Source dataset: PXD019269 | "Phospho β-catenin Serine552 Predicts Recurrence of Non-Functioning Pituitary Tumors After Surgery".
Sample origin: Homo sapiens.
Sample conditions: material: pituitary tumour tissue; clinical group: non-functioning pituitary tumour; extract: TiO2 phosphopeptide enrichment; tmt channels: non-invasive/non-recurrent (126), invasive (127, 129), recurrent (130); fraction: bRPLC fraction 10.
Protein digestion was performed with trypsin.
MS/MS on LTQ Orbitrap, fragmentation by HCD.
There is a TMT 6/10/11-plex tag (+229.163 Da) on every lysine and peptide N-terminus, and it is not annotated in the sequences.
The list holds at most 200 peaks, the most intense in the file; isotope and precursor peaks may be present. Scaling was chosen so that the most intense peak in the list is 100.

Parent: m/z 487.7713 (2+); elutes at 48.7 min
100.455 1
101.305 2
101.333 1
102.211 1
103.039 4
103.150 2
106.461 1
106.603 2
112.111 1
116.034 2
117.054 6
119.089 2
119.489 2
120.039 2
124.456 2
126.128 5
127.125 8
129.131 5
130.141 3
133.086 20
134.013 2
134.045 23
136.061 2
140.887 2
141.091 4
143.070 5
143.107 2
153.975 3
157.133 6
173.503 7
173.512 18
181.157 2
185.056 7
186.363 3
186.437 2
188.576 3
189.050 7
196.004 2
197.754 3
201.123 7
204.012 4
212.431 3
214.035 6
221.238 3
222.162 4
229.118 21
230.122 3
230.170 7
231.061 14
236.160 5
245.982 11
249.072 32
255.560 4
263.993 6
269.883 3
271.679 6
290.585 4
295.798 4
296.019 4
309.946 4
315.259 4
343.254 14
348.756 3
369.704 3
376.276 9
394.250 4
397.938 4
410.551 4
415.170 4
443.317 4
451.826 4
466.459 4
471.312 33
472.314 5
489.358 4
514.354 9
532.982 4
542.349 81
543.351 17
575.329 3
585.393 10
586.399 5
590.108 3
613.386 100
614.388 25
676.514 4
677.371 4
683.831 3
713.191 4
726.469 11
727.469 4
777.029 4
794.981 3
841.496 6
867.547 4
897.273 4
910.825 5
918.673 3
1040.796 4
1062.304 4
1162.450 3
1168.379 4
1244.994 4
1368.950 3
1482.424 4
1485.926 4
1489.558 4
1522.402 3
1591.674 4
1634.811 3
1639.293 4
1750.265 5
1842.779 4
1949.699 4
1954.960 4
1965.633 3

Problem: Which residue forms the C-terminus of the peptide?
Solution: Aspartate, i.e. D.

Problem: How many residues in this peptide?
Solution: 7 residues long.

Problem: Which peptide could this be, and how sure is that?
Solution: LQAALDD [99%]

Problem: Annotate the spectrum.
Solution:
y1 134.045
y2 249.072
b1 343.254
b2 471.312
b3 542.349
b4 613.386
b5 726.469
b6 841.496
y1-18 116.034
y2-18 231.061
a1 315.259
a2 443.317
a3 514.354
a4 585.393
internal-LD-28 201.123
internal-LD 229.118
tag ion 230.170
reporter 126.128
reporter 127.125
reporter 129.131
reporter 130.141
internal-LD 13C 230.122
b2 13C 472.314
b3 13C 543.351
a4 13C 586.399
b4 13C 614.388
b5 13C 727.469

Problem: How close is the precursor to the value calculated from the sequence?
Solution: Calculated m/z 487.7714 implies an error of -0.3 ppm.

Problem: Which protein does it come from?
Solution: Heterogeneous nuclear ribonucleoprotein U (HNRNPU, Q00839), residues 38 to 44.

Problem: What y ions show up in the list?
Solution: y1 and y2.

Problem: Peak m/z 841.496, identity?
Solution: m/z 841.496 represents b6, namely the first 6 residues (LQAALD), charge 1+.